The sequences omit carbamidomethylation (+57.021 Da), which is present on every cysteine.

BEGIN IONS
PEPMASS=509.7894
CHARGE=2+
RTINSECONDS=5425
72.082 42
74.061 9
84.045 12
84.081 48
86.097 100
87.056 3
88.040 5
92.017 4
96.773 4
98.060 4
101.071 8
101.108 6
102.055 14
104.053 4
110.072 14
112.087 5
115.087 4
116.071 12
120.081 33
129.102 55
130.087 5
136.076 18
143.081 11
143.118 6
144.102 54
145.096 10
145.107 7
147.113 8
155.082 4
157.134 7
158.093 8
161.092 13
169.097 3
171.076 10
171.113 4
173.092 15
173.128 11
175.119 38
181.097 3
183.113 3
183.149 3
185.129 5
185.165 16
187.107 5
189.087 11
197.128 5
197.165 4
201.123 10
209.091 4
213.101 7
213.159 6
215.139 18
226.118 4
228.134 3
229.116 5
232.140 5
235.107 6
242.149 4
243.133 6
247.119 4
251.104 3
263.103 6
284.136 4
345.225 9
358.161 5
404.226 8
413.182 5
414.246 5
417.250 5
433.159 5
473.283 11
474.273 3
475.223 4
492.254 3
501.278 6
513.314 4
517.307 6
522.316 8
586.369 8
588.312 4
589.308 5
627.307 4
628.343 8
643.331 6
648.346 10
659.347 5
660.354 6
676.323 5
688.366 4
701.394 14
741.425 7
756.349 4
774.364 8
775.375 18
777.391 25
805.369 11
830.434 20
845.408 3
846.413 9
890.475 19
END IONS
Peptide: KLEMLGTAR
Confidence: 45%
Other possibilities: KIEMLGTAR (confidence 45%)
Observed mass: 1017.564 Da
Annotation (top candidate):
ion	m/z
y1	175.119
y4	404.226
y5	517.307
y6	648.346
y7	777.391
y8	890.475
y1-NH3	158.093
a1	101.108
precursor-NH3^2+	501.278
Imm-T	74.061
Imm-E-H2O	84.045
Imm-K-NH3	84.081
Imm-L/I	86.097
Imm-E	102.055
Imm-M	104.053
Imm-R-NH3	112.087

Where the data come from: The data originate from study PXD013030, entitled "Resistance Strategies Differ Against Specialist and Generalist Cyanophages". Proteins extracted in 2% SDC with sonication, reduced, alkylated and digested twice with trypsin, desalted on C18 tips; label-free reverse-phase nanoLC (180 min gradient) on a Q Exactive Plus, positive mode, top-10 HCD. The protease used was trypsin. Note that fragmentation was by HCD.